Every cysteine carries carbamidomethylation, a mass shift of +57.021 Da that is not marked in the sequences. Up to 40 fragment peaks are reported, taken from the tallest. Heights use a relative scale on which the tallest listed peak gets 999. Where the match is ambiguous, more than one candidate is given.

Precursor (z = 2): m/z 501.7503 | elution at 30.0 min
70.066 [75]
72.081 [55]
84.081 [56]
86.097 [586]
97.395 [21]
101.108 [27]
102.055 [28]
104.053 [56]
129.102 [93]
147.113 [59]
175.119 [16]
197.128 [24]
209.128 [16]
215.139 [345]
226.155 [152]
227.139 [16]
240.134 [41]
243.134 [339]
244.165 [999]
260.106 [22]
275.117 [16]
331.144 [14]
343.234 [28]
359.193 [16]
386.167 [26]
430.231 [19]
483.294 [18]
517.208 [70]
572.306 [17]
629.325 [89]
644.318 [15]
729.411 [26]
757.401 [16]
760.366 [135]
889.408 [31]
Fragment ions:
y1: 147.11
y2: 244.17
y3: 359.19
y4: 430.23
y6: 572.31
y7: 629.33
y8: 760.37
y9: 889.41
b2: 243.13
y1-H2O: 129.10
y2-H2O: 226.16
y2-NH3: 227.14
a2: 215.14
internal-MGA: 260.11
internal-MGAA: 331.14
imm(P): 70.07
imm(K-NH3): 84.08
imm(L/I): 86.10
imm(K): 101.11
imm(E): 102.06
imm(M): 104.05
Best hit: IEMGAAADPK [0.99]
Precursor error: +0.9 ppm
Cleavages seen: 8 of 9
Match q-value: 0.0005
Cleavage: one end was not made by the enzyme
Order not fixed by the main ion series: none

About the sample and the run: Proteins were subjected to digestion with trypsin. The instrument in this experiment was Q Exactive; ions were fragmented by HCD.